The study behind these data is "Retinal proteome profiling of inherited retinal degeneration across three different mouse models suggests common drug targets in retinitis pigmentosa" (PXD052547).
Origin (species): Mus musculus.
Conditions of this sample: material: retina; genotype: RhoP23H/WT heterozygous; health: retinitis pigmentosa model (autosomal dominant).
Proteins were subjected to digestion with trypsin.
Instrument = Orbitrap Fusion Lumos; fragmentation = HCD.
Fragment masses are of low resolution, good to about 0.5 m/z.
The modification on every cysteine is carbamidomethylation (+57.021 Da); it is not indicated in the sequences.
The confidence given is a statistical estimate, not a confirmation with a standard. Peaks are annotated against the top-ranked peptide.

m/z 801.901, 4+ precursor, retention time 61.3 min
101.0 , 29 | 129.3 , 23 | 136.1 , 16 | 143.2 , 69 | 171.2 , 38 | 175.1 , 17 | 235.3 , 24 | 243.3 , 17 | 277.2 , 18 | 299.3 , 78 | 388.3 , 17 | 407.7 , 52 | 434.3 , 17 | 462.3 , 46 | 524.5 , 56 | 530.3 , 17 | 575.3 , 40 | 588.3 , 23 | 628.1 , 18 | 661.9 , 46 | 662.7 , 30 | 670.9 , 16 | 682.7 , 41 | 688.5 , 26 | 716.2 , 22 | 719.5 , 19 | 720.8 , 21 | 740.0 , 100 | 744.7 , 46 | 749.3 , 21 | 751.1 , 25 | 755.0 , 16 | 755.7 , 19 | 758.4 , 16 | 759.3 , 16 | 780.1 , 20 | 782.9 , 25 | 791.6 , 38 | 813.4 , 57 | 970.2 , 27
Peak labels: 740.0 [y20+++], 299.3 [b3], 143.2 [a2], 813.4 [y7], 524.5 [y9++], 661.9 [y12++], 462.3 [b4], 682.7 [y18+++], 575.3 [b5], 171.2 [b2], 688.5 [b6], 588.3 [y5], 719.5 [y13++], 628.1 [y17+++], 175.1 [y1], 434.3 [a4], 136.1 [imm Y]
Assignment: GLQYLLEK(carb)GDYKDNSDFGAPHPQVQSVR (low, 50%) / GLQYLLEKGDYK(carb)DNSDFGAPHPQVQSVR (very low, 30%)
Observed mass: 3203.575 Da